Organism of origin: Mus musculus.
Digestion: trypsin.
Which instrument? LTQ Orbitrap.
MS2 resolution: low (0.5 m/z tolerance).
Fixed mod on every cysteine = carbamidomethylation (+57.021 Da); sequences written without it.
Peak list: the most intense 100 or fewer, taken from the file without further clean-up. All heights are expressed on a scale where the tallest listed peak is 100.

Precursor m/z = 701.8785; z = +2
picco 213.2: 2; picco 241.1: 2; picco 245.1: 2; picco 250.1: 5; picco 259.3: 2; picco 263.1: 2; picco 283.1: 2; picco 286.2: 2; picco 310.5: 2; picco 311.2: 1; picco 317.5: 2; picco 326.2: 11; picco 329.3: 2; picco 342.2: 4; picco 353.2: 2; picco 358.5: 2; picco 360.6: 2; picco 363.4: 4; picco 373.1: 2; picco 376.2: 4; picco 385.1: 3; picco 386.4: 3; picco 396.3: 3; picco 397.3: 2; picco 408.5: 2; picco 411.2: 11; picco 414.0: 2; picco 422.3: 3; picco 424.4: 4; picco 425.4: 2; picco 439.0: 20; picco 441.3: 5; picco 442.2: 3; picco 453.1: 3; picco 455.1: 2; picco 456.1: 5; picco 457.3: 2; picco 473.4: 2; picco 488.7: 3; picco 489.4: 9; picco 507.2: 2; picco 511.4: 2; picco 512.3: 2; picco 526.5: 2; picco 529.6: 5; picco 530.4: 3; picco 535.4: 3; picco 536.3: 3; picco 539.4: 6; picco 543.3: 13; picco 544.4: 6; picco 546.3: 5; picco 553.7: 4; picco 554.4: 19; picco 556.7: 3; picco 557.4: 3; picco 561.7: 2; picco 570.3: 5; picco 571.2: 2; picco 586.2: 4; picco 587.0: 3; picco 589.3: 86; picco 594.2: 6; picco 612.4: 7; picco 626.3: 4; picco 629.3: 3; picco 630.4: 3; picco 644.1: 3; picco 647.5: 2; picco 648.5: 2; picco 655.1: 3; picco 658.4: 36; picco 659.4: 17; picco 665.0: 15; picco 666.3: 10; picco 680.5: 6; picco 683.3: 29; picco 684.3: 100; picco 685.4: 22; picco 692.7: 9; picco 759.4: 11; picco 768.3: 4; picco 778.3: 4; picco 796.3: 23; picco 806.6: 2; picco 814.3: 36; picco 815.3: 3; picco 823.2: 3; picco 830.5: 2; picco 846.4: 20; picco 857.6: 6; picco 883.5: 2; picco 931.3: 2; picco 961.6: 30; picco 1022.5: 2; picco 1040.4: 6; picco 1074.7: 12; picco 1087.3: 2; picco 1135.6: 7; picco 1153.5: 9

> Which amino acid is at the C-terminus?
That is lysine (K).

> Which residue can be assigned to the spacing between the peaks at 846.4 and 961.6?
The observed gap, 115.2, agrees with the residue mass of aspartate (D), 115.0.

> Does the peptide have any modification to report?
Yes. Modification entry: a heavy SILAC label on K14.

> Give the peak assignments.
250.1 [y2]; 589.3 [y5]; 644.1 [b7]; 683.3 [b8-H2O]; 684.3 [y6-H2O]; 685.4 [y6-H2O 13C]; 692.7 [prec-H2O++]; 759.4 [y7]; 796.3 [b9-H2O]; 814.3 [b9]; 815.3 [b9 13C]; 846.4 [y8]; 961.6 [y9]; 1022.5 [b11-H2O]; 1040.4 [b11]; 1074.7 [y10]; 1153.5 [b12]

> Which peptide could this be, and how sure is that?
- EAGALDSGIPELPK[Label:13C(6)], 0.99